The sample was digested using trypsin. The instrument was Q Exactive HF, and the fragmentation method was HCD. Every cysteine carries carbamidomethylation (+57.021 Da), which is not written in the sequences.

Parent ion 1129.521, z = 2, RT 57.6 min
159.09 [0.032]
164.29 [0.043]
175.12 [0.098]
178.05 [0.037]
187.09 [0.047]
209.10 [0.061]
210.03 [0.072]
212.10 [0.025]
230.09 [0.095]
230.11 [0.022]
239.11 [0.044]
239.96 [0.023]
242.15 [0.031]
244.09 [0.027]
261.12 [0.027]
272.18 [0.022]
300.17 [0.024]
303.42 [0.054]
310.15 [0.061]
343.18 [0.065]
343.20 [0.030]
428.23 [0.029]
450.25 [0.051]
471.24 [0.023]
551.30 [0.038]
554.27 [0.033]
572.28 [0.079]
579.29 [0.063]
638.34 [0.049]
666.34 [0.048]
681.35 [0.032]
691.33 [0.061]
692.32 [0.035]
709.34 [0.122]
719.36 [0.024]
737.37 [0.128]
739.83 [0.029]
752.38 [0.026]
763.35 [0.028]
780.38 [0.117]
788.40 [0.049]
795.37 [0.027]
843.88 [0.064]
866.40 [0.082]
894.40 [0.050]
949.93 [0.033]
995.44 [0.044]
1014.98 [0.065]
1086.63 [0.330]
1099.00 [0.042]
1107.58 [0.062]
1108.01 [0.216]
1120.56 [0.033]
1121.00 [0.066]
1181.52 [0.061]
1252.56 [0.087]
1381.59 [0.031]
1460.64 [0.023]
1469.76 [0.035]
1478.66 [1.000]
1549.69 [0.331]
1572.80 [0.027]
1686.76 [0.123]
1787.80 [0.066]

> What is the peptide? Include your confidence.
(+43.01)-WLQTHAPEAWEASEEQFR
P(correct): 85%
Runners-up: none

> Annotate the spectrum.
1478.66 (y12); 1549.69 (y13); 1686.76 (y14); 709.34 (b5); 780.38 (b6); 175.12 (y1); 230.09 (b1); 1252.56 (y10); 866.40 (y7); 572.28 (b4); 1787.80 (y15); 1121.00 (precursor-17^2+); 343.18 (b2); 1014.98 (y17^2+); 843.88 (y14^2+); 579.29 (y4); 1181.52 (y9); 310.15 (THA internal); 691.33 (b5-18); 209.10 (HA internal); 450.25 (y3); 894.40 (y15^2+); 239.11 (TH internal); 995.44 (y8); 692.32 (b5-17); 554.27 (b4-18); 949.93 (y16-17^2+); 159.09 (imm(W)); 681.35 (a5); 242.15 (LQ internal); 343.20 (LQT internal); 739.83 (y12^2+); 763.35 (b6-17); 795.37 (y6); 752.38 (a6); 212.10 (QT-18 internal); 471.24 (b3); 1460.64 (y12-18); 230.11 (QT internal)